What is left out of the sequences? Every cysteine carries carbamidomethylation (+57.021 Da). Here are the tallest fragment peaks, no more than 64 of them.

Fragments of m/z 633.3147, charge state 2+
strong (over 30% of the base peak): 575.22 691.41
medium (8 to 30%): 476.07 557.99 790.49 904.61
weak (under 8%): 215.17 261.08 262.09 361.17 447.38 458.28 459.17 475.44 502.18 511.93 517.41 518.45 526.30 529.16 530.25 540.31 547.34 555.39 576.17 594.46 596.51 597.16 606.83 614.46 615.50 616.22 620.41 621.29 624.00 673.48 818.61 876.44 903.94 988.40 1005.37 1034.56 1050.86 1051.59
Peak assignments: y3 at 261.08, y5 at 447.38, b4-H2O at 458.28, b4 at 476.07, y10-H2O^2+ at 517.41, y10^2+ at 526.30, a5 at 547.34, b5 at 575.22, b5 isotope at 576.17, y7-H2O at 673.48, y7 at 691.41, y8 at 790.49, y9 at 904.61, b9 at 1005.37, y10 at 1051.59
Putative IDs: {"VDFNVPFGEGGK": "99%"}
Molecular formula: C58H84N14O18; Calculated mass: 1264.6088 Da; Precursor error: +4.8 ppm; Share of listed intensity explained: 72%; Bond coverage: 6 of 11; Observed mass: 1264.615 Da; Residues whose order the peaks leave open: V1-D2, P6-F7, G8-E9, G10-K12

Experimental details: The sample: organism: Thraustochytrium sp; strain: ATCC 26185; material: cells; treatment: NaCl 0 g/L. The proteins were cleaved with trypsin. Fragmentation type: CID. MS2 resolution: low (0.5 m/z tolerance).